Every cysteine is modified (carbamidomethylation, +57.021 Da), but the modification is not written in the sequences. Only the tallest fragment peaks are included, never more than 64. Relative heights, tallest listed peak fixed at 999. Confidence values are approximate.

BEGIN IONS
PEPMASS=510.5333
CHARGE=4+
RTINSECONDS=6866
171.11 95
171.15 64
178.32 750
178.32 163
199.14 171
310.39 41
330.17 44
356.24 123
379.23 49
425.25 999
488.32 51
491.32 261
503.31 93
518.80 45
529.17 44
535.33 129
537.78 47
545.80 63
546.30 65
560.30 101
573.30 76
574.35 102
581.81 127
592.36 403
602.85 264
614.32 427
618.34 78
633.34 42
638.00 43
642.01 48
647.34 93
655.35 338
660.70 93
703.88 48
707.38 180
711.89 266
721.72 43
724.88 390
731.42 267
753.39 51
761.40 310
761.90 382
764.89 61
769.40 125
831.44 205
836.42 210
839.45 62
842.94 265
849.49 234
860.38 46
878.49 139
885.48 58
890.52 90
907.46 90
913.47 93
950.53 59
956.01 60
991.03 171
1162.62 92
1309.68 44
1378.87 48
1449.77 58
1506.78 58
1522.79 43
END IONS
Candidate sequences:
1) VVYRGDEALAAFLDFKPK [90%]
PTMs: none
Intensity explained: 60%
Bonds covered: 15 of 17
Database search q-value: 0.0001
Precursor neutral mass: 2038.104 Da
Order not fixed by the main ion series: K16-K18
Identified fragments: 171.15 -> a2; 199.14 -> b2; 356.24 -> z3; 379.23 -> c3; 503.31 -> z4; 518.80 -> y9++; 535.33 -> c4; 537.78 -> b10++; 546.30 -> c10++; 573.30 -> b11++; 581.81 -> c11++; 592.36 -> c5; 602.85 -> z11++; 614.32 -> y16+++; 618.34 -> z5; 642.01 -> z17+++; 647.34 -> y17+++; 655.35 -> c12++; 707.38 -> c6; 711.89 -> c13++; 724.88 -> z13++; 731.42 -> z6; 753.39 -> z14++; 761.40 -> y14++; 761.90 -> y14++ M+1; 769.40 -> c14++; 831.44 -> z15++; 836.42 -> c7; 839.45 -> y15++; 842.94 -> c15++; 878.49 -> z7; 907.46 -> c8; 950.53 -> z8+H; 1162.62 -> c11; 1309.68 -> c12; 1449.77 -> z13+H; 1506.78 -> z14+H

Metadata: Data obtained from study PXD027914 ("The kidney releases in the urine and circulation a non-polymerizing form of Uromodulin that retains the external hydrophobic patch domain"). Experimental condition: organism: Homo sapiens; method: Orbitrap Fusion Lumos, trypsin digest, EThcD. Proteins were subjected to digestion with trypsin. MS/MS fragmentation: EThcD.